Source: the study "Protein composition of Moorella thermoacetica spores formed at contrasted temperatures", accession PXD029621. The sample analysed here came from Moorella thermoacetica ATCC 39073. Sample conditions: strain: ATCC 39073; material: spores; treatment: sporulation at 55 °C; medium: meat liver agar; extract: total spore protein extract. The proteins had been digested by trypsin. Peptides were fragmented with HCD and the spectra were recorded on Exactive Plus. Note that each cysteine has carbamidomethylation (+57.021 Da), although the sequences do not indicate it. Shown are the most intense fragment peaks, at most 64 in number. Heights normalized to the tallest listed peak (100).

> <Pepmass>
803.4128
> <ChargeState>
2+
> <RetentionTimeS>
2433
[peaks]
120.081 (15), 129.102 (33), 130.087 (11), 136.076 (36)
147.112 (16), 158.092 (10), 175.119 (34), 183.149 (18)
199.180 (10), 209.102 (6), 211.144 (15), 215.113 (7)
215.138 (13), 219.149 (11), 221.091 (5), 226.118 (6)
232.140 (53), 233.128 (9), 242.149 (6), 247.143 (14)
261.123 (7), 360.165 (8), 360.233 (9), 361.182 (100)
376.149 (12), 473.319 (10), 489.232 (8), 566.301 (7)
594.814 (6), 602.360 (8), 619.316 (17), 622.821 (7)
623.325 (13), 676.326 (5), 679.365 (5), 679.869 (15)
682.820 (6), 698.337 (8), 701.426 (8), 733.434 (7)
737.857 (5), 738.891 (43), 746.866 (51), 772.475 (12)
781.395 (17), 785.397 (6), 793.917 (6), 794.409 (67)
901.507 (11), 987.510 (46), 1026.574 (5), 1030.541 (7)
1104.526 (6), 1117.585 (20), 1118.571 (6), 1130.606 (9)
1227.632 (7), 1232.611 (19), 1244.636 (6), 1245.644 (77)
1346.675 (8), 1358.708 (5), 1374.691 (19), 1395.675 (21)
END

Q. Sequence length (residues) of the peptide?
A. The peptide has 14 residues.

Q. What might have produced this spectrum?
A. LPYDSEEAVELGRK
Probability correct: 99%
Next best: -

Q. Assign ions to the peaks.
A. y1-18 129.102 | y1-17 130.087 | immonium Y 136.076 | y1 147.112 | a2 183.149 | b2 211.144 | y3 360.233 | int. PYD 376.149 | y4 473.319 | b4 489.232 | y5 602.360 | y12^2 698.337 | y6 701.426 | y13-18^2 737.857 | y13^2 746.866 | y7 772.475 | p-18^2 794.409 | y8 901.507 | y9 1030.541 | y10 1117.585 | y11 1232.611 | y12 1395.675

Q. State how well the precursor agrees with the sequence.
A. A theoretical m/z of 803.4096 puts the error at +4.0 ppm.

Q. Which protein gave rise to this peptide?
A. Vitamin B12-dependent ribonucleotide reductase (Moth_1137, Q2RJD8), residues 354 to 367 (other genes whose proteins hold it: 2).